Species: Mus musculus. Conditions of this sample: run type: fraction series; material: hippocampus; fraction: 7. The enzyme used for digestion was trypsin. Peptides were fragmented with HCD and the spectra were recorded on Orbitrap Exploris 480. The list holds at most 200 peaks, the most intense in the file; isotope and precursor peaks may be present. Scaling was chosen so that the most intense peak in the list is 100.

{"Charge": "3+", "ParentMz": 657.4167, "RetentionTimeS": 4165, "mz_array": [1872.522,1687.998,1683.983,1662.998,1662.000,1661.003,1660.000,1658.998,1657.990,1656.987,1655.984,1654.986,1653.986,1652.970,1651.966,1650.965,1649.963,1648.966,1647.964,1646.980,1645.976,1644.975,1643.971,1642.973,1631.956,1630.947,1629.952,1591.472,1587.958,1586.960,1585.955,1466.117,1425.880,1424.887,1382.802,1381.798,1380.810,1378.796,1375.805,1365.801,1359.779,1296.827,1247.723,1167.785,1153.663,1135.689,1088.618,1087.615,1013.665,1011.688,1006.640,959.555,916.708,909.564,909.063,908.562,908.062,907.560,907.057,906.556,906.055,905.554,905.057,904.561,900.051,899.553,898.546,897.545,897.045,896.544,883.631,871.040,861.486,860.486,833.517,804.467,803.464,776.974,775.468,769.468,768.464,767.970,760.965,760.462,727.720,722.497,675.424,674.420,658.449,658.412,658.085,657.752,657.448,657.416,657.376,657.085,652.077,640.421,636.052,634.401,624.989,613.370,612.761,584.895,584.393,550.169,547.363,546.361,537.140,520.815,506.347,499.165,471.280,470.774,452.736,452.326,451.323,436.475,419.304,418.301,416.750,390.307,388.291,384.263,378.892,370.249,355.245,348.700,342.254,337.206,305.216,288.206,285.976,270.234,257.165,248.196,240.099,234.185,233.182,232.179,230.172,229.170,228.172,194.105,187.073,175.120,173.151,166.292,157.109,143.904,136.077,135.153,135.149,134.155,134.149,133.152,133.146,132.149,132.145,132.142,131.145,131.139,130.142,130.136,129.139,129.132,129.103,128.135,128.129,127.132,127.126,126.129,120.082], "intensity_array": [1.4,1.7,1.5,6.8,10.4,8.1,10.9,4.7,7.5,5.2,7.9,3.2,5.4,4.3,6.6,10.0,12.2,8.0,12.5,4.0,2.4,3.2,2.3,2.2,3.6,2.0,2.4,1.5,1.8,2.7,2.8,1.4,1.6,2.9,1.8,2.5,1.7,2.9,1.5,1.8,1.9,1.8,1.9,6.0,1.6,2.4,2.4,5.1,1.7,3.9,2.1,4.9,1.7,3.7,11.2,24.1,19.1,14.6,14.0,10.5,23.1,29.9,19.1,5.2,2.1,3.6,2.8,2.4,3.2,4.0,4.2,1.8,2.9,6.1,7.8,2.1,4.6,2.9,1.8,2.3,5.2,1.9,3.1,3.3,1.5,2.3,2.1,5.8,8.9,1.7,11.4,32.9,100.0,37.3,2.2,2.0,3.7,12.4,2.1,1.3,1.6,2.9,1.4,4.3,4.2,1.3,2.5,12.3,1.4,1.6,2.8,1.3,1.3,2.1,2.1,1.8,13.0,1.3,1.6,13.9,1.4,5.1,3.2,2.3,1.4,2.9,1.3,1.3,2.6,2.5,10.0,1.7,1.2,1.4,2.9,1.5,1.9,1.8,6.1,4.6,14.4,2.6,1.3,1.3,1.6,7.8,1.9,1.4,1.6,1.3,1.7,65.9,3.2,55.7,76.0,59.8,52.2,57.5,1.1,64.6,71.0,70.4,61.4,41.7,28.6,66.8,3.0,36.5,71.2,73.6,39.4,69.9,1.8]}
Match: (tmtpro)-LQQEGVQK(tmtpro)K(tmtpro) (confident, 99%)
Chemical formula: C69[13C]21H155N17[15N]6O24 | Calculated mass: 1969.2142 Da | Explained intensity: 67% | Organism: Mus musculus | Residues the ladder does not order: none
Interpreted peaks:
ion	m/z
reporter ion	126.129
reporter ion	127.126
reporter ion	127.132
reporter ion	128.129
reporter ion	128.135
reporter ion	129.132
reporter ion	129.139
reporter ion	130.136
reporter ion	130.142
reporter ion	131.139
reporter ion	131.145
reporter ion	132.142
reporter ion	132.145
reporter ion	132.149
reporter ion	133.146
reporter ion	133.152
reporter ion	134.149
reporter ion	134.155
reporter ion	135.149
reporter ion	135.153
intact tag	305.216
a1	390.307
b1	418.301
b1 isotope	419.304
y1	451.323
y1 isotope	452.326
y3 2+	506.347
b2	546.361
b2 isotope	547.363
y5 2+	584.393
y5 2+ isotope	584.895
precursor 3+	657.416
precursor 3+ isotope	657.752
precursor 3+ 2nd isotope	658.085
b3	674.420
b3 isotope	675.424
b8 2+	760.462
b8 2+ isotope	760.965
y8-H2O 2+	767.970
y8-NH3 2+	768.464
a4	775.468
y8 2+	776.974
b4	803.464
b4 isotope	804.467
b5	860.486
b5 isotope	861.486
y2	883.631
b6	959.555
y3	1011.688
b7	1087.615
b7 isotope	1088.618
y5	1167.785
y6	1296.827
y7	1424.887
y7 isotope	1425.880